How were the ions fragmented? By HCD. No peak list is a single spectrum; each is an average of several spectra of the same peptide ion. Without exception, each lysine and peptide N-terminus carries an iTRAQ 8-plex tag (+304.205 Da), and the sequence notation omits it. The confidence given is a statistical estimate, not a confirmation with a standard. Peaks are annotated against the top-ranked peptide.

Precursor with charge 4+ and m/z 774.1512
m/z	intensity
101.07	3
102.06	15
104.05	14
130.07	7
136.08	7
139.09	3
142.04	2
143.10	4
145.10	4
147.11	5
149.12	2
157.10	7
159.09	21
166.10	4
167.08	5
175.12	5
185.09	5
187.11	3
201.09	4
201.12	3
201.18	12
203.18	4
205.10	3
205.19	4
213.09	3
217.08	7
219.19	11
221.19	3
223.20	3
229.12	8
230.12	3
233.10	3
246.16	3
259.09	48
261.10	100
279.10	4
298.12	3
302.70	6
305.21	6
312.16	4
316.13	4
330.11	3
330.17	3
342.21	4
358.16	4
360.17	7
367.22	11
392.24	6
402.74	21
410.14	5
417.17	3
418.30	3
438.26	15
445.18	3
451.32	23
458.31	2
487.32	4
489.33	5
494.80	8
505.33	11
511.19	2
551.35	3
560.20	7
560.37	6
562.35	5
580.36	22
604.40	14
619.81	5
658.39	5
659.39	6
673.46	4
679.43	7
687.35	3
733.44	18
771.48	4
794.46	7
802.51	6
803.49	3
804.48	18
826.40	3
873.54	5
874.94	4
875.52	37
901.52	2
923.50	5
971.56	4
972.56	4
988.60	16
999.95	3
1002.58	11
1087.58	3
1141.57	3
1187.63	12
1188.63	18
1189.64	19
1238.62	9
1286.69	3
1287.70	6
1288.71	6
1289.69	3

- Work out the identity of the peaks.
  E immonium 102.06 | M immonium 104.05 | Y immonium 136.08 | internal-PSM-H2O 298.12 | tag ion 305.21 | internal-LDT-H2O 312.16 | internal-PSM 316.13 | internal-LDT 330.17 | internal-IVE 342.21 | b1 392.24 | internal-PSME 445.18 | y1 451.32 | b2-H2O 487.32 | b2 505.33 | internal-PSMED 560.20 | y2-H2O 562.35 | y2 580.36 | b3 604.40 | y8^2+ 619.81 | y3 679.43 | b4 733.44 | y4 794.46 | b5 804.48 | b6 875.52 | y5 923.50 | b7 988.60 | y7 1141.57 | y8 1238.62

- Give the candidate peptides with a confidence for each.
  SIVEAALLDTM[+15.9949]YDLPSMEDVEK [very high]

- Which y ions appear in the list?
  y1, y2, y3, y4, y5, y7 and y8.

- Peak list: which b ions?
  b1, b2, b3, b4, b5, b6 and b7.